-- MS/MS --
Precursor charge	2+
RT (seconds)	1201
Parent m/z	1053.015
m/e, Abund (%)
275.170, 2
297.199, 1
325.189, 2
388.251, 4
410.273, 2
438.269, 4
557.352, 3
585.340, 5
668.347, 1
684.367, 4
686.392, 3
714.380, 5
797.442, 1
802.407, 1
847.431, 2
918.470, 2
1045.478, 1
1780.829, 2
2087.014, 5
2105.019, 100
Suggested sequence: GPAVIFESQEEAC[Carbamidomethyl]EGILAGK (90%)
PTMs: carbamidomethylation on C13; Elemental formula: C91H145N23O32S; Calculated mass: 2104.0147 Da; Bonds covered: 8 of 19; Neutral mass: 2104.015 Da
Matched peaks:
275.170 → y3
388.251 → y4
847.431 → y8
918.470 → y9
1780.829 → y16
325.189 → b4
438.269 → b5
585.340 → b6
714.380 → b7
410.273 → a5
2105.019 → p

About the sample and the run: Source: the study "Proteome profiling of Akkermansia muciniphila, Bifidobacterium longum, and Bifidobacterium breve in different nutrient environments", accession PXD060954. Source organism: Akkermansia muciniphila ATCC BAA-835. Conditions of this sample: strain: ATCC BAA-835; treatment: monoculture; medium: BHI base medium; material: cell pellet; time: 24 h. The protease used was trypsin. Acquisition was done on timsTOF Pro.